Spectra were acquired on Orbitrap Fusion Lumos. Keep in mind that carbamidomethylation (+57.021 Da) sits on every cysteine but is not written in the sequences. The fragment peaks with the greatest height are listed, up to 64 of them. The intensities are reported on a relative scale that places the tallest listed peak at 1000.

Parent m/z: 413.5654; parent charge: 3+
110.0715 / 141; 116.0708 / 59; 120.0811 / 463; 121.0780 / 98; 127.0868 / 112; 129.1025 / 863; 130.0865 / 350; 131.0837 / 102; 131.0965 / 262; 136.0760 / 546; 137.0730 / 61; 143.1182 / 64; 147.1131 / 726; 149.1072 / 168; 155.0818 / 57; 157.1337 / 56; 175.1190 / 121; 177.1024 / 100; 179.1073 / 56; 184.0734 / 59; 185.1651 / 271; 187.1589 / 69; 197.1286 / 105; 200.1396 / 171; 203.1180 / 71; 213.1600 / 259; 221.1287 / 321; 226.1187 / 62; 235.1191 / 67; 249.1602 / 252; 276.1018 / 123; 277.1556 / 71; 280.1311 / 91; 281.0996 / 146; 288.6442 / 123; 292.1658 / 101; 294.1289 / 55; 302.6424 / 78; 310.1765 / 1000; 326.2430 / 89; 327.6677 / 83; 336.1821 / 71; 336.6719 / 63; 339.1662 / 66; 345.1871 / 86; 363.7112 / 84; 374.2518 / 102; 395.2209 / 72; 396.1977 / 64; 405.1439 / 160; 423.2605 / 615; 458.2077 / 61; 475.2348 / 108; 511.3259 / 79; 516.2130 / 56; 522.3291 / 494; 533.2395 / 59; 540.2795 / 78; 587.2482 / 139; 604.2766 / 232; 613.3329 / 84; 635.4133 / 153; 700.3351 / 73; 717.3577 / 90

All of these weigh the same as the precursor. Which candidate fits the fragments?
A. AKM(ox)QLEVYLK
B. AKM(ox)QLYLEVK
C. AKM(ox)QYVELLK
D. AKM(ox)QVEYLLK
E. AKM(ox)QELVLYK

E, that is, AKM(ox)QELVLYK. Tally of matched b and y ions: 6 for A, 3 for B, 3 for C, 3 for D and 10 for E.

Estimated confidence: 0.99
Peak identities: 129.1025 is y1-H2O, 130.0865 is y1-NH3, 136.0760 is Imm-Y, 147.1131 is y1, 185.1651 is int LV-CO, 200.1396 is b2, 213.1600 is int LV, 249.1602 is int LY-CO, 276.1018 is int M(ox)Q, 277.1556 is int LY, 292.1658 is y2-H2O, 294.1289 is b5-NH3++, 302.6424 is b5++, 310.1765 is y2, 326.2430 is int LVL, 405.1439 is int M(ox)QE, 423.2605 is y3, 458.2077 is b4-NH3, 475.2348 is b4, 522.3291 is y4, 533.2395 is int KM(ox)QE, 540.2795 is b5-CH4SO, 587.2482 is b5-NH3, 604.2766 is b5, 635.4133 is y5, 700.3351 is b6-NH3, 717.3577 is b6